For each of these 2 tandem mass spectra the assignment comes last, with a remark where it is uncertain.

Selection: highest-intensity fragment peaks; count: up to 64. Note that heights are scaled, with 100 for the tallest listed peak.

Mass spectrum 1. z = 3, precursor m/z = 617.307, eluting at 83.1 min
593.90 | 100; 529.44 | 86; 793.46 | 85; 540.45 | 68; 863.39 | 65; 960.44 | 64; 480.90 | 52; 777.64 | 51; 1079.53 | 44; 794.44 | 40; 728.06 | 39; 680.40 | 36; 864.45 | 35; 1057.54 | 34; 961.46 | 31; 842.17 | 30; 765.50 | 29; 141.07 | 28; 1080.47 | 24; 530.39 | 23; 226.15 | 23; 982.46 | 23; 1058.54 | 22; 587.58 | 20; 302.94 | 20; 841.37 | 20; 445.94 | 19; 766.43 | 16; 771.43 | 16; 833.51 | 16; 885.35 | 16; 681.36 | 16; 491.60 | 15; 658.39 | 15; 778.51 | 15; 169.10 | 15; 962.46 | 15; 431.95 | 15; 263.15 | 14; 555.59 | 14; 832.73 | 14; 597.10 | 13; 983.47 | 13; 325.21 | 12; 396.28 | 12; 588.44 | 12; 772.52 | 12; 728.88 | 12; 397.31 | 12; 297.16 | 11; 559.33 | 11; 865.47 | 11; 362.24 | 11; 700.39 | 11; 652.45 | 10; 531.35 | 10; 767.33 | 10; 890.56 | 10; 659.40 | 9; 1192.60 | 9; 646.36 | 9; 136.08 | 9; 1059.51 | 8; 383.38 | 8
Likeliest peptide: no reliable match
Precursor neutral mass: 1848.899 Da

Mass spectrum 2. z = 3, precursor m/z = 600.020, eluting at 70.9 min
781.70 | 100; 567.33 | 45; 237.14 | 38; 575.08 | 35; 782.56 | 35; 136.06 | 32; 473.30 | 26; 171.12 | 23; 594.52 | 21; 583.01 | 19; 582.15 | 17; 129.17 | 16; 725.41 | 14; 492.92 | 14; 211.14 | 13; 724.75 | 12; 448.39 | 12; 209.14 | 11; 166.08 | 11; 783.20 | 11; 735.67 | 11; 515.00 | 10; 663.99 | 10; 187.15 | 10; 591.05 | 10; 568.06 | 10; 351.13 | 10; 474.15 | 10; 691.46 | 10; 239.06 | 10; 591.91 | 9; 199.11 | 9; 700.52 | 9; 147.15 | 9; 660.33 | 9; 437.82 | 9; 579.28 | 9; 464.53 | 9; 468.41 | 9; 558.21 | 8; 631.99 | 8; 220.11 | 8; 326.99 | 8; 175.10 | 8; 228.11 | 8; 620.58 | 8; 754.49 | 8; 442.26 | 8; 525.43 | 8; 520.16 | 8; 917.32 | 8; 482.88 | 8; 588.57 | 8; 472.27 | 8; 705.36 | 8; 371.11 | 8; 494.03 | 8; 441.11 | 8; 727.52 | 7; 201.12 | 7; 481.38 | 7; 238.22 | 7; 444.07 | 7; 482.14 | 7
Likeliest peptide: no confident match
Precursor neutral mass: 1797.038 Da

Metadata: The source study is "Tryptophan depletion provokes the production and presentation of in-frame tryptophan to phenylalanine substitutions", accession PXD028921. Species: Homo sapiens. The study asks how human cancer cells keep translating proteins across tryptophan codons when interferon-gamma induces tryptophan depletion. These runs are anti-V5 immunoprecipitations of a V5-ATF4(1-63)-tGFP +1 frameshift reporter from mock-treated or interferon-gamma-treated melanoma cells. They were searched for frameshift, bypass and codon-reassignment peptides at tryptophan 93. Recorded for this sample: material: cells; treatment: interferon-gamma; extract: anti-V5 immunoprecipitation, in-gel tryptic digest; method: nanoLC-MS/MS, Orbitrap Fusion. Peptides were produced with trypsin as the protease. Dissociation method: HCD. Fragments were measured at unit resolution, so match them within 0.5 m/z.